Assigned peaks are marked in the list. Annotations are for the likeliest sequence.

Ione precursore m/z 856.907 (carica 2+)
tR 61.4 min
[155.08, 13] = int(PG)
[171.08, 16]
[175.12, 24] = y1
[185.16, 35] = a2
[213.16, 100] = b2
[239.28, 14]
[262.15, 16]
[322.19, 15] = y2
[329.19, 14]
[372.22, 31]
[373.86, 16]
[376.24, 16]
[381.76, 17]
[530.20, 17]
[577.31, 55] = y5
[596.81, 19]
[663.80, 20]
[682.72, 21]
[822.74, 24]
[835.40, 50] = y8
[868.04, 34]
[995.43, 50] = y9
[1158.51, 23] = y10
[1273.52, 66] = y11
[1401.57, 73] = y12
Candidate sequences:
- VLVQDYC(+57.02)GSNPGTFR - 99%
Mods: carbamidomethylation on C7; Calculated monoisotopic mass: 1711.7988 Da; Share of listed intensity explained: 65%; Protein match: von Willebrand factor (VWF, P04275); Location: 892-906; Taxon: Homo sapiens; Order taken from the database: V1-L2, G8-N10, P11-T13

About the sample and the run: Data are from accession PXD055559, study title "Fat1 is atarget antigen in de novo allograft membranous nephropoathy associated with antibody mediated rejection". In terms of species, the sample is from Homo sapiens. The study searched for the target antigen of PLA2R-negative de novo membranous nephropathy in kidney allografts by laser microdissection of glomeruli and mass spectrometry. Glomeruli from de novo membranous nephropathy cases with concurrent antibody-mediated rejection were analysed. Conditions of this sample: material: kidney allograft glomeruli (laser-microdissected, FFPE). Protease used: trypsin. The peptides were measured on Q Exactive.